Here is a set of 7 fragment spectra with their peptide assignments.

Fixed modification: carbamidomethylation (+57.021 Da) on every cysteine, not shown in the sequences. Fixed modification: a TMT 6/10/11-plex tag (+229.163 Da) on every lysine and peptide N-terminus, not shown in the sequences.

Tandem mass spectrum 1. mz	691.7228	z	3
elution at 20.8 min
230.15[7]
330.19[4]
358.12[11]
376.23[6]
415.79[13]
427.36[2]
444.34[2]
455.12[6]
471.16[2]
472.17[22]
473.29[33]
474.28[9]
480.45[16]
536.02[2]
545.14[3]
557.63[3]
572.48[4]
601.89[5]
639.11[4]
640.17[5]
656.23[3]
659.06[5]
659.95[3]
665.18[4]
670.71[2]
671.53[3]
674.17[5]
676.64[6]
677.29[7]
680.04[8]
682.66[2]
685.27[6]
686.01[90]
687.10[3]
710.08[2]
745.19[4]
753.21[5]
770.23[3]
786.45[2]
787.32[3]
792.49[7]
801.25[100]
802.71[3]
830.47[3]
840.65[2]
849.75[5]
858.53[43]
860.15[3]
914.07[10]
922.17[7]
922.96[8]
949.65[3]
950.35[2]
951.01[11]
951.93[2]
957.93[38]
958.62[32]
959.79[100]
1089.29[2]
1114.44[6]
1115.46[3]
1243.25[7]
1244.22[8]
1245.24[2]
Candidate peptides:
1. QNPSNTNEEKPK [0.99]
Chemical formula: C80[13C]12H152N21[15N]3O29
Calculated mass: 2072.1471 Da
Precursor error: -0.2 ppm
Peak labels:
| m/z | ion |
|---|---|
| 376.23 | y1 |
| 473.29 | y2 |
| 830.47 | y3 |
| 415.79 | y3^2 |
| 959.79 | y4 |
| 480.45 | y4^2 |
| 601.89 | y6^2 |
| 858.53 | y11^2 |
| 358.12 | b1 |
| 472.17 | b2 |
| 656.23 | b4 |
| 770.23 | b5 |
| 1114.44 | b8 |
| 455.12 | b2-NH3 |
| 330.19 | a1 |
| 801.25 | y10^2 or b10^2 |
| 686.01 | p-H2O^3 |
| 474.28 | y2 13C |
| 1115.46 | b8 13C |

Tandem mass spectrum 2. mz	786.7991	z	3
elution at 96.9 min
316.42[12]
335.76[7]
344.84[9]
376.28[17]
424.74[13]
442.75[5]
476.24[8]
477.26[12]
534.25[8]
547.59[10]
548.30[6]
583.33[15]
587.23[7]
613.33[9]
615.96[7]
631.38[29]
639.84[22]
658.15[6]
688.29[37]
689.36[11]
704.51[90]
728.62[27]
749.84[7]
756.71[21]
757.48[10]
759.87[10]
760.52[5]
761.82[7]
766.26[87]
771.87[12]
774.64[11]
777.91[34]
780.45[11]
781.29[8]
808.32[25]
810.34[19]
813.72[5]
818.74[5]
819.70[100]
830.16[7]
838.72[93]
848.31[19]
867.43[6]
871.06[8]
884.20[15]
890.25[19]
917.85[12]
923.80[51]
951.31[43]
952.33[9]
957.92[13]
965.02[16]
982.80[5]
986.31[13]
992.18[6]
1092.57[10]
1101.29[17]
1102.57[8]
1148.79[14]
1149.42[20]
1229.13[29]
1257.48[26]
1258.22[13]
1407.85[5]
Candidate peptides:
1. TVPKPIALEPCFGNK [0.99]
Chemical formula: C100[13C]12H183N22[15N]3O27S
Calculated mass: 2357.3750 Da
Precursor error: +0.2 ppm
Peak labels:
| m/z | ion |
|---|---|
| 376.28 | y1 |
| 951.31 | y6 |
| 476.24 | y6^2 |
| 965.02 | y13^2 |
| 442.75 | b4^2 |
| 583.33 | b7^2 |
| 639.84 | b8^2 |
| 1407.85 | b9 |
| 704.51 | b9^2 |
| 992.18 | b14^2 |
| 867.43 | b4-NH3 |
| 952.33 | y6 13C |

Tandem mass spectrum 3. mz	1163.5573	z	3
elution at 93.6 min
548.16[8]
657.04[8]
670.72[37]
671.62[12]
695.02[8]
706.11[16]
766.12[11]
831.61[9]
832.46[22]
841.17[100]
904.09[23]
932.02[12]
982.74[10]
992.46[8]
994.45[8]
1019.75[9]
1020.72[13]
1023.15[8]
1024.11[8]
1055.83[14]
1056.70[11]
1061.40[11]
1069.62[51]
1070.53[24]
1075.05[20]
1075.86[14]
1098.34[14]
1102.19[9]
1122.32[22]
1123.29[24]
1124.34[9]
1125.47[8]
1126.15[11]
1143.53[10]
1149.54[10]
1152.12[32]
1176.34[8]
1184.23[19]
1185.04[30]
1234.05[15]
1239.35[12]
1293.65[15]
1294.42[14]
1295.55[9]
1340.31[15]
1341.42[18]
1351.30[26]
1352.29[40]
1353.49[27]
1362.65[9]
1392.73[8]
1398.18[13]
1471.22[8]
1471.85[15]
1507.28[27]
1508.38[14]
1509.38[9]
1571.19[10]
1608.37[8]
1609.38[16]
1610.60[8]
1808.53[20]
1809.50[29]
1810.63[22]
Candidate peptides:
1. SASACPTPTHTPQDSLTGVGGDVQEAFAQSSR [0.99]
Chemical formula: C142[13C]4H231N42[15N]O54S
Calculated mass: 3487.6477 Da
Precursor error: +0.7 ppm
Peak labels:
| m/z | ion |
|---|---|
| 548.16 | y5 |
| 695.02 | y6 |
| 766.12 | y7 |
| 1023.15 | y9 |
| 1122.32 | y10 |
| 1351.30 | y13 |
| 1608.37 | y16 |
| 1808.53 | y18 |
| 1075.05 | y21^2 |
| 1471.85 | y28^2 |
| 706.11 | b5 |
| 904.09 | b7 |
| 1102.19 | b9 |
| 1239.35 | b10 |
| 1340.31 | b11 |
| 670.72 | b11^2 |
| 841.17 | b14^2 |
| 1019.75 | b18^2 |
| 1069.62 | b19^2 |
| 1126.15 | b21^2 |
| 1184.23 | b22^2 |
| 1471.22 | b27^2 |
| 1507.28 | y15 or y29^2 |

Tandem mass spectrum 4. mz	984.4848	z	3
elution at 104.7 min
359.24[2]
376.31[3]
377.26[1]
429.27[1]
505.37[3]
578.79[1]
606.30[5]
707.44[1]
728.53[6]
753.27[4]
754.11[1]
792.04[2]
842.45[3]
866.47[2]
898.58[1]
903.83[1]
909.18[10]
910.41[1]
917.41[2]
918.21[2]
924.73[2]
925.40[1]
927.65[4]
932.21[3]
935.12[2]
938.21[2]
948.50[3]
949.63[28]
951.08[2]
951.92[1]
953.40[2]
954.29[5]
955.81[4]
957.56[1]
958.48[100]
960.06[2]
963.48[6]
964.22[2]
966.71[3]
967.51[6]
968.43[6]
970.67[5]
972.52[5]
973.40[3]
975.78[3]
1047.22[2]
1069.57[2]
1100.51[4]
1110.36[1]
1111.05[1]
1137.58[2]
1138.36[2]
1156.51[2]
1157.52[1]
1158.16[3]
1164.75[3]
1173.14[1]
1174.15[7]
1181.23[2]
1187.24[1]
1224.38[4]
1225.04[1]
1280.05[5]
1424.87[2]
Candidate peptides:
1. EPSGQPEDSPEAETSTLDVFTEK [0.99]
Chemical formula: C121[13C]8H201N27[15N]2O49
Calculated mass: 2950.4337 Da
Precursor error: -0.4 ppm
Peak labels:
| m/z | ion |
|---|---|
| 376.31 | y1 |
| 505.37 | y2 |
| 606.30 | y3 |
| 753.27 | y4 |
| 967.51 | y6 |
| 728.53 | b5 |
| 954.29 | b7 |
| 842.45 | b14^2 |
| 1224.38 | b21^2 |
| 949.63 | y6-H2O |
| 754.11 | y4 13C |

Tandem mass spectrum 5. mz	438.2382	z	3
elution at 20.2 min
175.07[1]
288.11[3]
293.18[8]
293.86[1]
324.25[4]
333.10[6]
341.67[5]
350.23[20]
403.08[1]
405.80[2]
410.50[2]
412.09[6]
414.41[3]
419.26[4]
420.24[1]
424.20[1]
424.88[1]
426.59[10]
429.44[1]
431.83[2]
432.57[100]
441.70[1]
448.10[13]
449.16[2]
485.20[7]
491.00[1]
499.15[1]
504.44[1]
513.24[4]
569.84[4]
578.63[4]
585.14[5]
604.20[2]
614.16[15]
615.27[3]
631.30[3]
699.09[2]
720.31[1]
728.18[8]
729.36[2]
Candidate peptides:
1. LAAENHCLR [0.99]
Chemical formula: C52[13C]4H94N17[15N]O16S
Calculated mass: 1311.6920 Da
Precursor error: +0.6 ppm
Peak labels:
| m/z | ion |
|---|---|
| 288.11 | y2 |
| 448.10 | y3 |
| 585.14 | y4 |
| 293.18 | y4^2 |
| 699.09 | y5 |
| 350.23 | y5^2 |
| 485.20 | b3 |
| 614.16 | b4 |
| 728.18 | b5 |
| 513.24 | b7^2 |
| 569.84 | b8^2 |
| 449.16 | y3 13C |
| 615.27 | b4 13C |
| 729.36 | b5 13C |

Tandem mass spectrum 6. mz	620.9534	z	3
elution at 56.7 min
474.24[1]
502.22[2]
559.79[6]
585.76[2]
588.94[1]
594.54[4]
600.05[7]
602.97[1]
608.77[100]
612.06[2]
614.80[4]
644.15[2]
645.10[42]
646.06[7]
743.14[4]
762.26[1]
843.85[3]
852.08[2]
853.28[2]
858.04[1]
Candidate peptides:
1. GGWDSRDDFNSGYR [0.90]
Chemical formula: C77[13C]4H114N23[15N]O27
Calculated mass: 1859.8390 Da
Precursor error: -0.3 ppm
Peak labels:
| m/z | ion |
|---|---|
| 743.14 | y6 |
| 608.77 | y10^2 |
| 645.10 | b4 |
| 559.79 | b8^2 |
| 843.85 | b13^2 |
| 614.80 | p-H2O^3 |
| 646.06 | b4 13C |

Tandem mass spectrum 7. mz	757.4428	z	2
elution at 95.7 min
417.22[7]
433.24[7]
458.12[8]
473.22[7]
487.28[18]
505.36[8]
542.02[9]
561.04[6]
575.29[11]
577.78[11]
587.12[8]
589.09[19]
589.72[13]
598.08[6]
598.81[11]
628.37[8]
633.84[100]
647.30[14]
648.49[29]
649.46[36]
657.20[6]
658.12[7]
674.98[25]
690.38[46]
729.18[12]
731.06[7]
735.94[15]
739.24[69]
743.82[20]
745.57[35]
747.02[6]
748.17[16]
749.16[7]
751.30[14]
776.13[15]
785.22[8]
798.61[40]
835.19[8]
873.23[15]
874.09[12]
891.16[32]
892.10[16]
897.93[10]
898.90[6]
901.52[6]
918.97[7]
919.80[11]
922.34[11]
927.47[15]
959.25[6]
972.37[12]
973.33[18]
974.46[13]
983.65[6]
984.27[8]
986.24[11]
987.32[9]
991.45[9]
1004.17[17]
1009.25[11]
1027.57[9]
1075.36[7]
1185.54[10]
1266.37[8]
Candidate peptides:
1. VEEVVLEAIGAR [0.90]
Chemical formula: C64[13C]4H117N16[15N]O21
Calculated mass: 1512.8714 Da
Precursor error: -0.3 ppm
Peak labels:
| m/z | ion |
|---|---|
| 487.28 | y5 |
| 729.18 | y7 |
| 927.47 | y9 |
| 1185.54 | y11 |
| 458.12 | b2 |
| 587.12 | b3 |
| 785.22 | b5 |
| 1027.57 | b7 |
| 748.17 | p-H2O^2 |

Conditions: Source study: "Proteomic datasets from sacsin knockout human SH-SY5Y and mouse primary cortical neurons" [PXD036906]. The sample was obtained from Mus musculus. Protein digestion was performed with trypsin. Spectra were acquired by CID fragmentation. Expect fragment mass errors of up to 0.5 m/z.